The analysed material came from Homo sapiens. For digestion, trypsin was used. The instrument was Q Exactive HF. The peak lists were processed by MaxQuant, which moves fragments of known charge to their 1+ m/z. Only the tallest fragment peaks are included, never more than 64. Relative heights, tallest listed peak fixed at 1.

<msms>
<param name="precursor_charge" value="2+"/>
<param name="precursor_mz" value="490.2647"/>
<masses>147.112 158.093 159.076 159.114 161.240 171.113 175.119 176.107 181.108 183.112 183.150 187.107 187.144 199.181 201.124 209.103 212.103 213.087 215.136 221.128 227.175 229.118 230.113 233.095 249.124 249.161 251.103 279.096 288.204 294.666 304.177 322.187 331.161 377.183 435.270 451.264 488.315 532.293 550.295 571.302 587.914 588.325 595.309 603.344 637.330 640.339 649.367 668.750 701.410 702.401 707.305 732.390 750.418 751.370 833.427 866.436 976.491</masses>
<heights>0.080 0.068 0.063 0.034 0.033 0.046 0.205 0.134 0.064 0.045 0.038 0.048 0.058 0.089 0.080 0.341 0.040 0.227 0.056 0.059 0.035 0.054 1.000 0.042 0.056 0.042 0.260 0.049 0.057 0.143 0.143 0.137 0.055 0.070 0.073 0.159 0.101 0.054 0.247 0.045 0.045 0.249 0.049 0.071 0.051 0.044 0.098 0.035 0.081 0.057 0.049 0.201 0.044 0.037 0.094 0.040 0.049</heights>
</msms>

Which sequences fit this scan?
HALLDVTPN (confidence 0.99)

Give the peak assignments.
y2 at 230.11; y3 at 331.16; b2 at 209.10; b3 at 322.19; b4 at 435.27; b5 at 550.30; b6 at 649.37; b7 at 750.42; y2-H2O at 212.10; y2-NH3 at 213.09; b3-H2O at 304.18; b5-H2O at 532.29; a2 at 181.11; internal VT-H2O at 183.11; internal LL-CO at 199.18; internal VT at 201.12; internal LL at 227.18; internal LD at 229.12

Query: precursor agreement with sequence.
The calculated m/z comes out at 490.2640, for an error of +1.4 ppm.

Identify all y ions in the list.
y2 and y3.

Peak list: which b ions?
b2, b3, b4, b5, b6 and b7.

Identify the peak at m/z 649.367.
m/z 649.367 represents b6, namely the first 6 residues (HALLDV), charge 1+.